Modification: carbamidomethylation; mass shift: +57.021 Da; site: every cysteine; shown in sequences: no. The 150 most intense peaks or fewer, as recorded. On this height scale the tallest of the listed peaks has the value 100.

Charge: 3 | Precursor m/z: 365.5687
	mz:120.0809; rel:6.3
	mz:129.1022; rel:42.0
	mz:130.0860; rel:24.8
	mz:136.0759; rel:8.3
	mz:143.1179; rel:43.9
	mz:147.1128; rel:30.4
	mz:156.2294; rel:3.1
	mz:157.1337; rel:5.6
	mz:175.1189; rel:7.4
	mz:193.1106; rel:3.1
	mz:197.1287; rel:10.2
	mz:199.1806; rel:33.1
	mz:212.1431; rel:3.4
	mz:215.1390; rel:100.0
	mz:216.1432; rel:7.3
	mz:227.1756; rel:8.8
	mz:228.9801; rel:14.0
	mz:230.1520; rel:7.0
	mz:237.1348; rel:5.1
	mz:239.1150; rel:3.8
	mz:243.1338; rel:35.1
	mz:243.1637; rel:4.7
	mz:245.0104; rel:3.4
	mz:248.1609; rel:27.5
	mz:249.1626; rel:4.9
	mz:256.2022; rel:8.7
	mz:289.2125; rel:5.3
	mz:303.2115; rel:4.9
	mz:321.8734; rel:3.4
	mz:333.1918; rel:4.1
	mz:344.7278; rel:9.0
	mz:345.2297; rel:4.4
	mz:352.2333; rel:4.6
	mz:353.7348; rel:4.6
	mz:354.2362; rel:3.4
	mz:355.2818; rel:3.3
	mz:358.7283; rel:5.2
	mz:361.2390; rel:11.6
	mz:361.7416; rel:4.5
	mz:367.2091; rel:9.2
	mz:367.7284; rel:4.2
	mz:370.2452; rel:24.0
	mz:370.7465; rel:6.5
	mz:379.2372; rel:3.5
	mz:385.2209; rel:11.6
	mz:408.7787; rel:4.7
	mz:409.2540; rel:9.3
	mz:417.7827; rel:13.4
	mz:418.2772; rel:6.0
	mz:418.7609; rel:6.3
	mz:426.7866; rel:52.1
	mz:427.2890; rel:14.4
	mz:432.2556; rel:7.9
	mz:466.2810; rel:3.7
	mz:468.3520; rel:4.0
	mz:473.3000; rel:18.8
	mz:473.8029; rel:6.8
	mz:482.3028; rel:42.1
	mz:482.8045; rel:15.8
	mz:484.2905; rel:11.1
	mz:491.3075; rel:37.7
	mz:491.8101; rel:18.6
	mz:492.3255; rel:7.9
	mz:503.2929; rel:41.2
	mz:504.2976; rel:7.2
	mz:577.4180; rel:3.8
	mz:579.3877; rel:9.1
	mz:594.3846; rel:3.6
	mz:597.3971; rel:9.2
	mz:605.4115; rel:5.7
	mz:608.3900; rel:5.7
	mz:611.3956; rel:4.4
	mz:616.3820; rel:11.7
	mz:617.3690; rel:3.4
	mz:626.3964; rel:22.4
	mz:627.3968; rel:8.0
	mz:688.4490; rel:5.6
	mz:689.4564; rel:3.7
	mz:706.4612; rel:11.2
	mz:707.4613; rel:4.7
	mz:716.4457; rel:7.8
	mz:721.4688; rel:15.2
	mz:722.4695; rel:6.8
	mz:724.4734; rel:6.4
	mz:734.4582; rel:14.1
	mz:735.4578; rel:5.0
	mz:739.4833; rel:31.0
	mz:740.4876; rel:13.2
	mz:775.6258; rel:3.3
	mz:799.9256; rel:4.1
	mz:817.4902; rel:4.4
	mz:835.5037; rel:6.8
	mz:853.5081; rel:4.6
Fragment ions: 147.1128 = y1 | 248.1609 = y2 | 385.2209 = y3 | 193.1106 = y3^2 | 484.2905 = y4 | 626.3964 = y5 | 739.4833 = y6 | 370.2452 = y6^2 | 426.7866 = y7^2 | 491.3075 = y8^2 | 243.1338 = b2 | 129.1022 = y1-H2O | 130.0860 = y1-NH3 | 230.1520 = y2-H2O | 367.2091 = y3-H2O | 466.2810 = y4-H2O | 608.3900 = y5-H2O | 721.4688 = y6-H2O | 361.2390 = y6-H2O^2 | 417.7827 = y7-H2O^2 | 418.2772 = y7-NH3^2 | 482.3028 = y8-H2O^2 | 594.3846 = b5-NH3 | 215.1390 = a2 | 199.1806 = IL-CO internal | 227.1756 = IL internal | 237.1348 = VH internal | 239.1150 = HT internal | 256.2022 = LK[Methyl] internal | 468.3520 = ILK[Methyl]V internal | 492.3255 = LK[Methyl]VH internal | 216.1432 = a2 13C | 249.1626 = y2 13C | 361.7416 = y6-H2O^2 13C | 370.7465 = y6^2 13C | 427.2890 = y7^2 13C | 482.8045 = y8-H2O^2 13C | 491.8101 = y8^2 13C | 627.3968 = y5 13C | 722.4695 = y6-H2O 13C | 740.4876 = y6 13C
Suggested sequence: LEILK[Methyl]VHTK
Estimated probability: 90%
Close rivals: -
Calculated monoisotopic mass: 1093.6859 Da
Precursor mass error: -1.5 ppm
Intensity explained: 65%
Bond coverage: 8 of 8
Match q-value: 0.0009
Order taken from the database: none

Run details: Sample details: organism: Metallosphaera javensis; material: whole cells; treatment: none (host monoculture). The enzyme used for digestion was trypsin. For these measurements the instrument was Orbitrap Exploris 480 and fragmentation was done by HCD.